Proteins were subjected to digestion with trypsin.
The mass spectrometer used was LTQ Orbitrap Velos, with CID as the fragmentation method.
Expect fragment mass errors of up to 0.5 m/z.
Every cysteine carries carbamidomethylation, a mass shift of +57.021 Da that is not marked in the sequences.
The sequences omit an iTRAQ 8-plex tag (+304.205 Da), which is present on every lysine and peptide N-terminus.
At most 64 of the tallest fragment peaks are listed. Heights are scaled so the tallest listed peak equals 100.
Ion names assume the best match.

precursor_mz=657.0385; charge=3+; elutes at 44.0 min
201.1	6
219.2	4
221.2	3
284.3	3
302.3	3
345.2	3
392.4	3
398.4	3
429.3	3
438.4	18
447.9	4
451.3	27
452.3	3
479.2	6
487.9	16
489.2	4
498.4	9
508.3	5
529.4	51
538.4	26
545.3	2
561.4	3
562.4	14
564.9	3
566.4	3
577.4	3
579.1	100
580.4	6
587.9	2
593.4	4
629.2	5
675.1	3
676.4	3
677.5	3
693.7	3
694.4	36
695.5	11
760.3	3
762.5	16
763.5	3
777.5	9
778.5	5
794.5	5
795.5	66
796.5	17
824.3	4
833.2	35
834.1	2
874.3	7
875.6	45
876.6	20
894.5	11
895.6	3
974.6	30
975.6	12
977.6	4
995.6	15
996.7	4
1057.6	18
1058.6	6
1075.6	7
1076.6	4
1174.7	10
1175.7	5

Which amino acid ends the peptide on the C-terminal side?
Lysine, symbol K.

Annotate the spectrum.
{"b1+": 392.4, "y4++": 398.4, "b6-H2O++": 429.3, "b6++": 438.4, "y5++": 447.9, "y1+": 451.3, "y1+ isotope": 452.3, "b7++": 487.9, "y6++": 498.4, "b8-H2O++": 529.4, "b8++": 538.4, "y2-NH3+": 562.4, "b9-H2O++": 579.1, "b9++": 587.9, "y3-H2O+": 676.4, "y3-NH3+": 677.5, "y3+": 694.4, "y3+ isotope": 695.5, "b5+": 762.5, "b5+ isotope": 763.5, "y4-H2O+": 777.5, "y4+": 795.5, "y4+ isotope": 796.5, "b6+": 875.6, "y5+": 894.5, "y5+ isotope": 895.6, "b7+": 974.6, "b7+ isotope": 975.6, "y6-H2O+": 977.6, "y6+": 995.6, "y6+ isotope": 996.7, "b8-H2O+": 1057.6, "b8-H2O+ isotope": 1058.6, "b8+": 1075.6, "b8+ isotope": 1076.6, "b9+": 1174.7, "b9+ isotope": 1175.7}

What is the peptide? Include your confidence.
1. SSPADLVTVTDQK (99%)

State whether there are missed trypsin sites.
It has none.

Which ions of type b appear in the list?
b1, b5, b6, b7, b8 and b9.

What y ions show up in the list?
y1, y3, y4, y5 and y6.

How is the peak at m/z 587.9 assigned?
The signal at m/z 587.9 corresponds to b9++, namely the first 9 residues (SSPADLVTV), charge 2+.